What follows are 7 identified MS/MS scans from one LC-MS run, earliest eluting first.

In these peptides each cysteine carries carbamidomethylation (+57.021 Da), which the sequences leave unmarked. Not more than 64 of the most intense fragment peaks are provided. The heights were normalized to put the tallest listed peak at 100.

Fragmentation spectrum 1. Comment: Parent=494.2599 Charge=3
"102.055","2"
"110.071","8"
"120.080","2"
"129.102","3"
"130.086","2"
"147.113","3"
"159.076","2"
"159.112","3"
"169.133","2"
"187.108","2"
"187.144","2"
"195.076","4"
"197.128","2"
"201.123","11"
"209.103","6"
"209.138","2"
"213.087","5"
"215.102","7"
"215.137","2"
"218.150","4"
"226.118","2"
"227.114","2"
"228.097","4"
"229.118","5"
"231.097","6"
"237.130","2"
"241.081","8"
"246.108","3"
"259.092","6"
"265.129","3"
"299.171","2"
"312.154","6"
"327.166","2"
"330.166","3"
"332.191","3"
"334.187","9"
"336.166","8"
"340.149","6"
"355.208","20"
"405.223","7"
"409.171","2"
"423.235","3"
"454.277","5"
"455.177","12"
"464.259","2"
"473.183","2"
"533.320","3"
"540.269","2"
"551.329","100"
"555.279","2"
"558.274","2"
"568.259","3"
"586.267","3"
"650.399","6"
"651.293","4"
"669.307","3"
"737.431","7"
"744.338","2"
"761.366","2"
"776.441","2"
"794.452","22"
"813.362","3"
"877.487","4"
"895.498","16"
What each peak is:
147.113: y1
218.150: y2
355.208: y3
454.277: y4
551.329: y5
650.399: y6
737.431: y7
794.452: y8
895.498: y9
259.092: b2
473.183: b4
586.267: b5
744.338: b7
129.102: y1-H2O
130.086: y1-NH3
201.123: y2-NH3
776.441: y8-H2O
877.487: y9-H2O
241.081: b2-H2O
340.149: b3-H2O
455.177: b4-H2O
568.259: b5-H2O
669.307: b6-H2O
813.362: b8-H2O
102.055: a1
231.097: a2
330.166: a3
558.274: a5
159.076: internal TG
159.112: internal SV-CO
169.133: internal VP-CO
187.108: internal SV
187.144: internal LT-CO
197.128: internal VP
209.103: internal HA
215.102: internal VD
215.137: internal LT
228.097: internal TGS-H2O
229.118: internal EV
246.108: internal TGS
334.187: internal PVH
405.223: internal PVHA
110.071: imm(H)
Suggested sequence: EEVDLTGSVPVHAK (near certain)
Observed mass: 1479.758 Da; Order not fixed by the main ion series: V3-D4

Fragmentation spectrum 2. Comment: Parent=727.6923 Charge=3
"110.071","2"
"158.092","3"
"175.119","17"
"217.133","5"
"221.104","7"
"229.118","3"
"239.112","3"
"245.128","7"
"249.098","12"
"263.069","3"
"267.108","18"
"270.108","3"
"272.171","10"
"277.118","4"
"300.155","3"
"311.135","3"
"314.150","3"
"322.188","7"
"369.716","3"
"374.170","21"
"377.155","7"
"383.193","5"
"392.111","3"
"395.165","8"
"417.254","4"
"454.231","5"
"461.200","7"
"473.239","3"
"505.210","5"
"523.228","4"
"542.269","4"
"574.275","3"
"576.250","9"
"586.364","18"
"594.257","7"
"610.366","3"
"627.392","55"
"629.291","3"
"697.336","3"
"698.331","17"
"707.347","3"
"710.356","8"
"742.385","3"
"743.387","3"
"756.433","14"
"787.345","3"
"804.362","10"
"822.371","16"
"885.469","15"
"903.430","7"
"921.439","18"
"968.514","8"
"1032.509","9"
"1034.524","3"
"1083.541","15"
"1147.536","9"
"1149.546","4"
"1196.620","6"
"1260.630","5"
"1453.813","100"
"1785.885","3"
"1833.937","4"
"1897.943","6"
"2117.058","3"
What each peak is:
175.119: y1
417.254: y3
627.392: y5
756.433: y6
885.469: y7
1032.509: y8
1147.536: y9
574.275: y9^2
1260.630: y10
267.108: b2
395.165: b3
523.228: b4
594.257: b5
707.347: b6
822.371: b7
921.439: b8
1034.524: b9
1149.546: b10
158.092: y1-NH3
610.366: y5-NH3
369.716: y6-H2O^2
968.514: y8-CH4SO
1083.541: y9-CH4SO
542.269: y9-CH4SO^2
1196.620: y10-CH4SO
1897.943: y16-NH3
249.098: b2-H2O
377.155: b3-H2O
505.210: b4-H2O
576.250: b5-H2O
804.362: b7-H2O
903.430: b8-H2O
239.112: a2
229.118: internal LD
263.069: internal DM(ox)
300.155: internal ALD
392.111: internal DM(ox)E
454.231: internal EPIN
110.071: imm(H)
Suggested sequence: EHQQALDVLDM(ox)EEPINKR (near certain)
Observed mass: 2180.055 Da; Order not fixed by the main ion series: E1-H2, P14-I15, N16-K17

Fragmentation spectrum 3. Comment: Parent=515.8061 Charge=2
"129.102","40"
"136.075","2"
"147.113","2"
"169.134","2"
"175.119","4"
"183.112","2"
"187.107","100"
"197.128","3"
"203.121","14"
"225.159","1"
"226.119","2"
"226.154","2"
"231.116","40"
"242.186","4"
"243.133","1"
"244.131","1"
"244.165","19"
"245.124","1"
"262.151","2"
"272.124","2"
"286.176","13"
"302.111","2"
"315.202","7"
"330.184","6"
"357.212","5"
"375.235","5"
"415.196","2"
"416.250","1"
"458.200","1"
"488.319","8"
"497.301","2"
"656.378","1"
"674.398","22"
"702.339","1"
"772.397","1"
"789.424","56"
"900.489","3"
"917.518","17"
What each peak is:
175.119: y1
262.151: y2
375.235: y3
488.319: y4
674.398: y5
789.424: y6
917.518: y7
242.186: b2
357.212: b3
656.378: b5
245.124: y2-NH3
772.397: y6-NH3
900.489: y7-NH3
225.159: b2-NH3
415.196: internal DWL
Suggested sequence: LKDWLISR (near certain)
Observed mass: 1029.598 Da; Order not fixed by the main ion series: none

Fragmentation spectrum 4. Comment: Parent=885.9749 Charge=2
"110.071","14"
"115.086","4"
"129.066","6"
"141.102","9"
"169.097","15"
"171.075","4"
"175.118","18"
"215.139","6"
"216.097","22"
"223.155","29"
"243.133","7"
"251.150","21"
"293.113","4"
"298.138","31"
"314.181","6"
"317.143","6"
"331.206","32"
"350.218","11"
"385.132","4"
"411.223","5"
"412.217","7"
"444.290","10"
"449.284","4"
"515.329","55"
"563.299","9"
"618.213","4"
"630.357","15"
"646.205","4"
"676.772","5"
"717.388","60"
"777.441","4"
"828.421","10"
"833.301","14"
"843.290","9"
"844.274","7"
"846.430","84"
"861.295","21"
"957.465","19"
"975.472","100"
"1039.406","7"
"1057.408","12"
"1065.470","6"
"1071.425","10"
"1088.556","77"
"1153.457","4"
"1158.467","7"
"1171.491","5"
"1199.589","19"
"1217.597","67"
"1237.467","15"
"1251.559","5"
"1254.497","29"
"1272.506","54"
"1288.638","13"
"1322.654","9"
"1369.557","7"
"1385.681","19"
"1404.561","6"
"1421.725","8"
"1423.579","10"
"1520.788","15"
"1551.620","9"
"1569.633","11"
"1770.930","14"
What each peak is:
563.299: y5
777.441: y7
1322.654: y13
1421.725: y14
1520.788: y15
251.150: b2
350.218: b3
449.284: b4
223.155: a2
1770.930: prec
110.071: imm(H)
Suggested sequence: HIVVSCAAGVTISSIEK (very likely)
Observed mass: 1769.935 Da; Order not fixed by the main ion series: H1-I2, S5-V10, T11-I12, S13-K17

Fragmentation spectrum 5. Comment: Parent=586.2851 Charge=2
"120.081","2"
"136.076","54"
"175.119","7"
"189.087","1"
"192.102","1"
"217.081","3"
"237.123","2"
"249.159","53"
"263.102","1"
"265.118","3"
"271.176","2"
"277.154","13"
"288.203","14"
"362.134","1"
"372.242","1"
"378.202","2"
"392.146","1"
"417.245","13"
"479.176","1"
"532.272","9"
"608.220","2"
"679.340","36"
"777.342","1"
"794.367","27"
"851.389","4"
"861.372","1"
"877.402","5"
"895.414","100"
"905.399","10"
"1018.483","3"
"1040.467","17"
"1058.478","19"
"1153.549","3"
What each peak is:
175.119: y1
288.203: y2
417.245: y3
532.272: y4
679.340: y5
794.367: y6
895.414: y7
1058.478: y8
277.154: b2
378.202: b3
271.176: y2-NH3
777.342: y6-NH3
877.402: y7-H2O
1040.467: y8-H2O
249.159: a2
189.087: internal TD-CO
217.081: internal TD
237.123: internal YT-CO
263.102: internal DF
265.118: internal YT
392.146: internal FDE
479.176: internal TDFD
120.081: imm(F)
136.076: imm(Y)
Suggested sequence: LYTDFDEIR (near certain)
Observed mass: 1170.556 Da; Order not fixed by the main ion series: none

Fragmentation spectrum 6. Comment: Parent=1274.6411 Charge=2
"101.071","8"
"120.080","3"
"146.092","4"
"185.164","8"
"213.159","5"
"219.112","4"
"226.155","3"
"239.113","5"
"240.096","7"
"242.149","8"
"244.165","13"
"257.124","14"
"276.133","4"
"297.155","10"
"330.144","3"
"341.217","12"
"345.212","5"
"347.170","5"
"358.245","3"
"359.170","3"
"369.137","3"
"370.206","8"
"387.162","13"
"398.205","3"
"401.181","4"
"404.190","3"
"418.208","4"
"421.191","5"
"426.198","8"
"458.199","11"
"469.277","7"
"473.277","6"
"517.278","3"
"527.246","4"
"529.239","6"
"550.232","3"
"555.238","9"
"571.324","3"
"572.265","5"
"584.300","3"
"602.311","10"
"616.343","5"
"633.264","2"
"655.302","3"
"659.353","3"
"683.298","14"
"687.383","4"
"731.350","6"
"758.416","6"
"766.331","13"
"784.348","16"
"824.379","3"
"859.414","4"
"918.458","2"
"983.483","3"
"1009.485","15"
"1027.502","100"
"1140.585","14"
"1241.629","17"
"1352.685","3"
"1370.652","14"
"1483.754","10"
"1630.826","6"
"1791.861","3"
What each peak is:
244.165: y2
345.212: y3
602.311: y5
731.350: y6
859.414: y7
1027.502: y9
1140.585: y10
1241.629: y11
1483.754: y13
1630.826: y14
213.159: b2
341.217: b3
469.277: b4
616.343: b5
687.383: b6
758.416: b7
226.155: y2-H2O
584.300: y5-H2O
1009.485: y9-H2O
185.164: a2
219.112: internal FA
242.149: internal LQ
257.124: internal QQ
276.133: internal QF
297.155: internal PAQ
347.170: internal QFA
370.206: internal LQQ
404.190: internal QQF
418.208: internal QFAA
421.191: internal CFL
426.198: internal PAQE
517.278: internal LQQF
550.232: internal CFLE
555.238: internal PAQEE
683.298: internal PAQEEQ
101.071: imm(Q)
120.080: imm(F)
Suggested sequence: VLQQFAACFLETLPAQEEQTPK (near certain)
Observed mass: 2547.268 Da; Order not fixed by the main ion series: V1-L2, L10-E11, P14-A15, E18-Q19, P21-K22

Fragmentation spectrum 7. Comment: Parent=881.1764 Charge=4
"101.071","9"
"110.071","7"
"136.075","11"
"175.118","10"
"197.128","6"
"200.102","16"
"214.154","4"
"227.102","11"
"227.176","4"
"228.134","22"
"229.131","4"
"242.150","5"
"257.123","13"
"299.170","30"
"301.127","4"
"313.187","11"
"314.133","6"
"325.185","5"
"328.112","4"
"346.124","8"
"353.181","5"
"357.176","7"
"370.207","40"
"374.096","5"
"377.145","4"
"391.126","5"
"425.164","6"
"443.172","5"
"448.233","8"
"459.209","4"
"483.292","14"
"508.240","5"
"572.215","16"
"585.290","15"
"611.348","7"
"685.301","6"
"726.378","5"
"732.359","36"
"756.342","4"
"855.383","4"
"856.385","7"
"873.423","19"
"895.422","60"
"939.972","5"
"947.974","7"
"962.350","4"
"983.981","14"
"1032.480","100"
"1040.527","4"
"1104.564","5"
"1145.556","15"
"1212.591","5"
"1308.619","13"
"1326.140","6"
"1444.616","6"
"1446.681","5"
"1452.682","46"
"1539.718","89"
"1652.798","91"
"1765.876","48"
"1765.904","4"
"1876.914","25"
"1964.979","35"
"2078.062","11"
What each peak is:
175.118: y1
448.233: y3
585.290: y4
732.359: y5
895.422: y6
1032.480: y7
1145.556: y8
1308.619: y9
1452.682: y11
1539.718: y12
1652.798: y13
1765.876: y14
1964.979: y16
2078.062: y17
228.134: b2
299.170: b3
370.207: b4
483.292: b5
611.348: b6
726.378: b7
1444.616: b13
1876.914: y15-NH3
353.181: b4-NH3
856.385: b8-NH3
200.102: internal AQ
214.154: internal IQ-CO
227.102: internal PE
227.176: internal LL
242.150: internal IQ
257.123: internal NAA
301.127: internal HY
313.187: internal AIQ
314.133: internal PES
328.112: internal ESE-H2O
346.124: internal ESE
357.176: internal IQD
391.126: internal QDM(ox)
443.172: internal PESE
459.209: internal SEEI
572.215: internal PESEE
685.301: internal PESEEI
101.071: imm(Q)
110.071: imm(H)
136.075: imm(Y)
Suggested sequence: INAAIQDM(ox)PESEEIAQLLSGSYIHYFHCLR (near certain)
Observed mass: 3520.676 Da; Order not fixed by the main ion series: I1-N2, M8-E13, A15-Q16, G20-S21, C28-L29

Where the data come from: Proteolysis was carried out with trypsin. The data come from Orbitrap Fusion Lumos.